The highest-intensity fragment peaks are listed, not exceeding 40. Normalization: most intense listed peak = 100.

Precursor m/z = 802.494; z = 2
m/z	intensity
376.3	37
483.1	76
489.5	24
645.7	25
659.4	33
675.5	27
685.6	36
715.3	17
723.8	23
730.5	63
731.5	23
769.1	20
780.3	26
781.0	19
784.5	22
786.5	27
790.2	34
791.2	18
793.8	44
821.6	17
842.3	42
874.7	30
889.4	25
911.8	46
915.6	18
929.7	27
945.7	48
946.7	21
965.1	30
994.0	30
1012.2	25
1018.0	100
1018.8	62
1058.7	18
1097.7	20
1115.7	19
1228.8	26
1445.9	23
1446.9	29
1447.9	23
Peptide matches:
* [TMT6plex]-TNTLAAQSVIK[TMT6plex] (secure, 99%)
Intensity explained: 40%
Cleavages seen: 6 of 10
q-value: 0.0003
Neutral mass: 1602.973 Da
Order not shown by the fragments: T1-T3, A6-Q7, S8-V9
Peak identities:
376.3	37	y1+
483.1	76	?
489.5	24	y2+
645.7	25	?
659.4	33	b4+
675.5	27	y4+
685.6	36	?
715.3	17	?
723.8	23	?
730.5	63	b5+
731.5	23	b5+ isotope
769.1	20	?
780.3	26	?
781.0	19	?
784.5	22	b6-NH3+
786.5	27	y5-NH3+
790.2	34	?
791.2	18	?
793.8	44	prec-H2O++
821.6	17	?
842.3	42	?
874.7	30	y6+
889.4	25	?
911.8	46	?
915.6	18	?
929.7	27	b7+
945.7	48	y7+
946.7	21	y7+ isotope
965.1	30	?
994.0	30	?
1012.2	25	?
1018.0	100	?
1018.8	62	?
1058.7	18	y8+
1097.7	20	b9-H2O+
1115.7	19	b9+
1228.8	26	b10+
1445.9	23	?
1446.9	29	?
1447.9	23	?

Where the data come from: The biological material was derived from Homo sapiens. Proteolysis: trypsin. Peptides were fragmented with CID and the spectra were recorded on Orbitrap Fusion. Fragment tolerance: 0.5 m/z.